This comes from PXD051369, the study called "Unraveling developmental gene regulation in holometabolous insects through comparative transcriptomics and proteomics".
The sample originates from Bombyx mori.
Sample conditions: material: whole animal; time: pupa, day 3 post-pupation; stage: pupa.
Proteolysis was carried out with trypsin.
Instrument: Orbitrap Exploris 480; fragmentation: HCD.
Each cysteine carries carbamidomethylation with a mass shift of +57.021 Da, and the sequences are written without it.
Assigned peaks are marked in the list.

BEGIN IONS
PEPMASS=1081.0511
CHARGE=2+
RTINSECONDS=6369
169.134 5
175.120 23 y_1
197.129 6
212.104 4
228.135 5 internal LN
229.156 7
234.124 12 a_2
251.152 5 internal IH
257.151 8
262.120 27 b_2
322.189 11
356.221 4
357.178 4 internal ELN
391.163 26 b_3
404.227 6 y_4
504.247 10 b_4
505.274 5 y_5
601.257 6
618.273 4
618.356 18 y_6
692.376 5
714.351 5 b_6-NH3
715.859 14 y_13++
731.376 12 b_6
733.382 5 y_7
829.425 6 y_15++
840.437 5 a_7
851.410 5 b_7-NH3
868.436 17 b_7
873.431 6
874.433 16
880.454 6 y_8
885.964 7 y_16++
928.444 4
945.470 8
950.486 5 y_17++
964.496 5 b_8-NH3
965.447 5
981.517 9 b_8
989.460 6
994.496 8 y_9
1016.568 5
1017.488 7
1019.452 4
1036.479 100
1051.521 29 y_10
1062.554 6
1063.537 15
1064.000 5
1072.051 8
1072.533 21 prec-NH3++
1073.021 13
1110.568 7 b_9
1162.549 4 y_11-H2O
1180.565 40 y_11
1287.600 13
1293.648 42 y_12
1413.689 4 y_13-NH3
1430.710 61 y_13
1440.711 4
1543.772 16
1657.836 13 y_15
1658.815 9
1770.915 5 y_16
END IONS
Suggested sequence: NFELNIHLEGNFDLTGATR
Confidence: probable
Could also be: none
PTMs: none; Elemental formula: C95H145N27O31; Explained intensity: 61%